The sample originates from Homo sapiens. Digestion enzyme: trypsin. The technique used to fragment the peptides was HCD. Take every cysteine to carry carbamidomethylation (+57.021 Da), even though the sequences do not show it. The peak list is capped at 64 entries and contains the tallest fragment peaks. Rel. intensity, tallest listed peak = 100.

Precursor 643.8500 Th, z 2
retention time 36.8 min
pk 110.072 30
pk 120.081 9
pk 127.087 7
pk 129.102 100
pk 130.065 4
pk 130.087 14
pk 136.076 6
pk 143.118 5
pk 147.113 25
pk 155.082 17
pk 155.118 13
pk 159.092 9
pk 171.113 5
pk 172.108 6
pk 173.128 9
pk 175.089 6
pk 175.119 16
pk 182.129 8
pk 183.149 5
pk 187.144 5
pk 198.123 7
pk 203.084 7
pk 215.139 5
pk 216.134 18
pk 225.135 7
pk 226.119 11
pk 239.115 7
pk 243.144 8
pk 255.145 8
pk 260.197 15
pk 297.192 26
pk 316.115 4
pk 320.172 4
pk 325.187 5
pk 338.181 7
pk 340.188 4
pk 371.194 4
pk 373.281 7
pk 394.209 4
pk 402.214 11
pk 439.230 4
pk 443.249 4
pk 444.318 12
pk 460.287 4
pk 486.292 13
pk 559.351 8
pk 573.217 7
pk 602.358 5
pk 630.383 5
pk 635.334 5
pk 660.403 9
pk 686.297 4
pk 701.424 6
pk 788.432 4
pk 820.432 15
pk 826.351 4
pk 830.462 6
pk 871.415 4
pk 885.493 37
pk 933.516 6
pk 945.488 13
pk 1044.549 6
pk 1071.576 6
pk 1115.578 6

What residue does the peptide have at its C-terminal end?
The residue is lysine (K).

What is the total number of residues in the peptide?
A total of 12 residues.

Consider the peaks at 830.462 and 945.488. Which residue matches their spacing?
Observed difference: 115.026. Matching residue: aspartate (D). Residue mass: 115.027.

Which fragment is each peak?
147.113: y1 +K
260.197: y2 +L
373.281: y3 +L
444.318: y4 +A
630.383: y6 +AD
701.424: y7 +A
830.462: y8 +E
945.488: y9 +D
1044.549: y10 +V
172.108: b1 +[+43.0058]-K
243.144: b2 +A
129.102: y1-H2O
130.087: y1-NH3
225.135: b2-H2O
226.119: b2-NH3
325.187: b3-NH3
439.230: b4-H2O
826.351: b8-NH3
635.334: parent-NH3^2
316.115: internal DEA
371.194: internal ADAL

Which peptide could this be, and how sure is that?
[+43.0058]-KAVDEAADALLK [secure]

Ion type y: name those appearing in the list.
y1, y2, y3, y4, y6, y7, y8, y9 and y10.

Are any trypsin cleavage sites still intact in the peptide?
It contains 1, located after K1.

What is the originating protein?
MICOS complex subunit MIC60 (IMMT, Q16891), residues 286 to 297.